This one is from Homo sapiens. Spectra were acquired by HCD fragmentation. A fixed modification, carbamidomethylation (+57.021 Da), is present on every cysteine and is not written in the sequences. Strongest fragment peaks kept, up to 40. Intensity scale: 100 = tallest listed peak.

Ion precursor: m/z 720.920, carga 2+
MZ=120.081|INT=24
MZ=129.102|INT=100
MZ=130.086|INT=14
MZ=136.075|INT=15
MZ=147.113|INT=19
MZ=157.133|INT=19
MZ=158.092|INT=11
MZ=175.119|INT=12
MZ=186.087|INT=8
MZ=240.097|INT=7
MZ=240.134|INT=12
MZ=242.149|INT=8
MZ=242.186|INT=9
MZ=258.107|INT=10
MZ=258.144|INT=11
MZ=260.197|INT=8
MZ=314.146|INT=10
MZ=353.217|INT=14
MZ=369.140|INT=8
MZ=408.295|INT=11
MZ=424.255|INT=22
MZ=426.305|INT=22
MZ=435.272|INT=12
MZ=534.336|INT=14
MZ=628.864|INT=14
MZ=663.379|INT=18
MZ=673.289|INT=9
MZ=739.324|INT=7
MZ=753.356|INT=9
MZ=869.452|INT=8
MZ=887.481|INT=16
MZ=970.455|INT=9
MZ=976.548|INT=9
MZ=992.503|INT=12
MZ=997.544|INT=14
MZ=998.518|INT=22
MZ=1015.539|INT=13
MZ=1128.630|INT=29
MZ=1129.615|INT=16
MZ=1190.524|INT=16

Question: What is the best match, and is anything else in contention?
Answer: ALKLQEQEQLLK (0.99)

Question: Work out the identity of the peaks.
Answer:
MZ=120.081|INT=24 ?
MZ=129.102|INT=100 y1-H2O
MZ=130.086|INT=14 y1-NH3
MZ=136.075|INT=15 ?
MZ=147.113|INT=19 y1
MZ=157.133|INT=19 a2
MZ=158.092|INT=11 ?
MZ=175.119|INT=12 ?
MZ=186.087|INT=8 ?
MZ=240.097|INT=7 ?
MZ=240.134|INT=12 ?
MZ=242.149|INT=8 ?
MZ=242.186|INT=9 y2-H2O
MZ=258.107|INT=10 ?
MZ=258.144|INT=11 ?
MZ=260.197|INT=8 y2
MZ=314.146|INT=10 ?
MZ=353.217|INT=14 ?
MZ=369.140|INT=8 ?
MZ=408.295|INT=11 b4-H2O
MZ=424.255|INT=22 ?
MZ=426.305|INT=22 b4
MZ=435.272|INT=12 ?
MZ=534.336|INT=14 ?
MZ=628.864|INT=14 y10^2
MZ=663.379|INT=18 ?
MZ=673.289|INT=9 ?
MZ=739.324|INT=7 ?
MZ=753.356|INT=9 ?
MZ=869.452|INT=8 ?
MZ=887.481|INT=16 y7
MZ=970.455|INT=9 ?
MZ=976.548|INT=9 ?
MZ=992.503|INT=12 ?
MZ=997.544|INT=14 ?
MZ=998.518|INT=22 y8-NH3
MZ=1015.539|INT=13 y8
MZ=1128.630|INT=29 y9
MZ=1129.615|INT=16 ?
MZ=1190.524|INT=16 ?

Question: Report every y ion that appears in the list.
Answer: y1, y2, y7, y8, y9 and y10.

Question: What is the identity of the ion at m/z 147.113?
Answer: The signal at m/z 147.113 is annotated y1: the last residue (K), charge 1+.